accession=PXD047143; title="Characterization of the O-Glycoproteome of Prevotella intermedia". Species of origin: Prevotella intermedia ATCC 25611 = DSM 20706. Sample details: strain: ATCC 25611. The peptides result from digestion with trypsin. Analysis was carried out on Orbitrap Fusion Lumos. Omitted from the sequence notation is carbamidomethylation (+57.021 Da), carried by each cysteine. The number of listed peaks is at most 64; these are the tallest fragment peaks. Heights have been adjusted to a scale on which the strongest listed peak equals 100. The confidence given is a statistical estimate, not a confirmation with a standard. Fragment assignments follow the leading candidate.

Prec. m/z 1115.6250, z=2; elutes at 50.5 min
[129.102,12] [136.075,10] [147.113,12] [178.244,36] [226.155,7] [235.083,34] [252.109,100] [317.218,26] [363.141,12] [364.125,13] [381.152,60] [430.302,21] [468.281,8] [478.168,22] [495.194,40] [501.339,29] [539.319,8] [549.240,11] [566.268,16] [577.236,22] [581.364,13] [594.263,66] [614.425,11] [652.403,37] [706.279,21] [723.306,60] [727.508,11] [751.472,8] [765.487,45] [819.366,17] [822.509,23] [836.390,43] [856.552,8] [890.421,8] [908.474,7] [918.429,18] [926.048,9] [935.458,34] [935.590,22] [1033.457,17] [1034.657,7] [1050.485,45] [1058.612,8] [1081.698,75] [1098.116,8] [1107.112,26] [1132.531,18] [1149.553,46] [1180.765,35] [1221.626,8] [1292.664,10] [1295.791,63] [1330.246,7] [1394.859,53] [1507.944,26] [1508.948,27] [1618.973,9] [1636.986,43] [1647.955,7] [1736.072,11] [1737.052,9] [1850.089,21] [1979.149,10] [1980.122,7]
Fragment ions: 147.113 (y1); 317.218 (y3); 430.302 (y4); 501.339 (y5); 614.425 (y6); 727.508 (y7); 856.552 (y8); 1081.698 (y10); 1180.765 (y11); 1295.791 (y12); 1394.859 (y13); 1507.944 (y14); 1636.986 (y15); 1850.089 (y17); 1979.149 (y18); 1058.612 (y19^2+); 252.109 (b2); 381.152 (b3); 495.194 (b4); 594.263 (b5); 723.306 (b6); 836.390 (b7); 935.458 (b8); 1050.485 (b9); 1149.553 (b10); 129.102 (y1-H2O); 1618.973 (y15-H2O); 235.083 (b2-NH3); 363.141 (b3-H2O); 364.125 (b3-NH3); 478.168 (b4-NH3); 577.236 (b5-NH3); 706.279 (b6-NH3); 819.366 (b7-NH3); 918.429 (b8-NH3); 1033.457 (b9-NH3); 1132.531 (b10-NH3); 566.268 (a5); 1107.112 (prec-NH3^2+); 226.155 (internal-PK); 468.281 (internal-PKEL); 581.364 (internal-PKELL); 652.403 (internal-PKELLA); 1508.948 (y14 13C)
Hits:
  NHENVELVDVPKELLALGLK - 99%
Formula: C100H168N26O31; Calculated monoisotopic mass: 2229.2369 Da; Mass error: -0.6 ppm; Explained intensity: 83%; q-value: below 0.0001; Precursor neutral mass: 2229.235 Da; Order taken from the database: P11-K12, G18-L19